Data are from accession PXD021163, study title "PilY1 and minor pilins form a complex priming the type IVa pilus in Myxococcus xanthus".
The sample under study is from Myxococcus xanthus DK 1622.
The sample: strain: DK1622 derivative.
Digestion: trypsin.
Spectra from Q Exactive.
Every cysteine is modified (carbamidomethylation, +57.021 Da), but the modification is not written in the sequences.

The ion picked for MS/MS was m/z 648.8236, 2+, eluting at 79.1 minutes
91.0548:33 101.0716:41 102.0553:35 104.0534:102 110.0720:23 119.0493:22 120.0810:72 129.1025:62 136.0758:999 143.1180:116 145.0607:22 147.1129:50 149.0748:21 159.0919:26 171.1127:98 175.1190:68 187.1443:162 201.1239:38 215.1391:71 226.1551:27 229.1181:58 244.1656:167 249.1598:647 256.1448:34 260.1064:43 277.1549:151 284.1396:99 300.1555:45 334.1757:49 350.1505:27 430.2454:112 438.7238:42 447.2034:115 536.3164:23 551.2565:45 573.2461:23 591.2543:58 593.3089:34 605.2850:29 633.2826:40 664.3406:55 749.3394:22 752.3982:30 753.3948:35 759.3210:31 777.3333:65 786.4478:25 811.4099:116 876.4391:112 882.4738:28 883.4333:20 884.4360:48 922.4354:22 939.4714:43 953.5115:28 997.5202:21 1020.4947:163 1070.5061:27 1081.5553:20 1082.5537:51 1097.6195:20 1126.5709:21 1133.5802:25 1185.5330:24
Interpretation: YLGSPWYWPK, 99%
Mods: none
Formula: C67H85N13O14
Calculated mass: 1295.6339 Da
Mass error: -1.0 ppm
Protein: LysM domain protein (MXAN_3001, Q1D813)
Location: 96-105
Species: Myxococcus xanthus
Fragment assignments: immonium Y = 136.0758 | a2 = 249.1598 | y2 = 244.1656 | y8 = 1020.4947 | b2 = 277.1549 | int. LG-CO = 143.1180 | int. PWY = 447.2034 | y3 = 430.2454 | y6 = 876.4391 | int. PW = 284.1396 | int. LG = 171.1127 | y1-H2O = 129.1025 | y1 = 147.1129 | b3 = 334.1757 | y6²⁺ = 438.7238 | int. PWYW = 633.2826 | int. PW-CO = 256.1448 | y4 = 593.3089 | int. WY = 350.1505 | y2-H2O = 226.1551 | immonium W = 159.0919 | y9 = 1133.5802 | int. GS = 145.0607
Probably co-isolated: LDMQFINFRD (2+, m/z 649.81): b2 = 229.1181 | y4 = 551.2565 | y5 = 664.3406 | y6 = 811.4099 | y7 = 939.4714 | y8 = 1070.5061 | y9 = 1185.5330